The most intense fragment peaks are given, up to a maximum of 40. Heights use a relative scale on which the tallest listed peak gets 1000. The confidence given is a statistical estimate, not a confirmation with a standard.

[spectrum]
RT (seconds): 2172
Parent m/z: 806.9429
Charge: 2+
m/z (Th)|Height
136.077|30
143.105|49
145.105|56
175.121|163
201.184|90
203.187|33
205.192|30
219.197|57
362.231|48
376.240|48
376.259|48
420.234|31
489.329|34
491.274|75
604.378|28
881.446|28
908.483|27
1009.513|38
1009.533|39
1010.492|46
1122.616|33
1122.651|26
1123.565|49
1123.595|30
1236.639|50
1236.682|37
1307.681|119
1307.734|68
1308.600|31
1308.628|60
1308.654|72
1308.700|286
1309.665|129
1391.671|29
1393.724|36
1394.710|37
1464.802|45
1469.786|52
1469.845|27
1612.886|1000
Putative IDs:
1. [iTRAQ8plex]-GELTSVSVFVDR | probable, 90%
Modifications: an iTRAQ 8-plex tag on the N-terminus
Chemical formula: C64[13C]7H117N18[15N]O23
Monoisotopic mass: 1611.8775 Da
Precursor mass error: -3.9 ppm
Share of listed intensity explained: 43%
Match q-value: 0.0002
Measured neutral mass: 1611.871 Da
Assignments:
m/z 175.121: y1
m/z 908.483: y8
m/z 1009.533: y9
m/z 1122.616: y10
m/z 362.231: b1
m/z 491.274: b2
m/z 1612.886: parent

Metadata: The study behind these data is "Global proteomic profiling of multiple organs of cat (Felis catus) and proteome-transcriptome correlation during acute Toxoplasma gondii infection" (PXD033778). Species sampled: Felis catus. The sample: time: 7 days post-infection. The digest was prepared with trypsin. Analysis was carried out on TripleTOF 5600.